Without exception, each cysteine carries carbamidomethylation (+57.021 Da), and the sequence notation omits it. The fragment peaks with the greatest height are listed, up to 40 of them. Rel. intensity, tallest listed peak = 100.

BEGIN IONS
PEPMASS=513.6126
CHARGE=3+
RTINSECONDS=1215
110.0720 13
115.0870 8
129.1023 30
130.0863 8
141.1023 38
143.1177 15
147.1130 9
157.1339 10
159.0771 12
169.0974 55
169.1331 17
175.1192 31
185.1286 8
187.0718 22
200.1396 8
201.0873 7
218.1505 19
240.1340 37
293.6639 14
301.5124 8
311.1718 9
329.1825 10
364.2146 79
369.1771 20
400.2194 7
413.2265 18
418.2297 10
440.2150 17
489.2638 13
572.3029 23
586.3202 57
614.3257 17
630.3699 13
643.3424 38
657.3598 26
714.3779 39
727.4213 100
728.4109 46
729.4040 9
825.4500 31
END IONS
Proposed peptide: KAETAAAAPAAPAAEAK, firm, 99%
Chemical formula: C66H111N19O23
Calculated monoisotopic mass: 1537.8100 Da
Mass error: +3.9 ppm
Backbone bonds with an ion: 11 of 16
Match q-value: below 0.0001
Measured neutral mass: 1537.816 Da
Order not fixed by the main ion series: K1-A2, T4-A6, P9-A10, A14-E15
Annotated peaks:
ion	m/z
y6	586.3202
b8	714.3779
b7	643.3424
internal AAP	240.1340
y9	825.4500
y1-H2O	129.1023
y7	657.3598
b6	572.3029
internal PAAE	369.1771
y2	218.1505
y9++	413.2265
internal PAAEA	440.2150
y6++	293.6639
y5	489.2638
b3	329.1825
y4	418.2297
b3-H2O	311.1718
y1	147.1130
y1-NH3	130.0863
b2	200.1396
y4-H2O	400.2194

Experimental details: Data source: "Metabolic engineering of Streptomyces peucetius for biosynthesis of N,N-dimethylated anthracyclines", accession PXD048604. Sample origin: Streptomyces peucetius subsp. caesius. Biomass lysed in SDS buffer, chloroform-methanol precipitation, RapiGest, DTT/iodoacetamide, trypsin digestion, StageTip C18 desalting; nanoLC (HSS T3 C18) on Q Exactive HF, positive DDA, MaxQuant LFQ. Proteins were proteolysed with trypsin. Mass spectrometer Q Exactive HF, fragmentation HCD.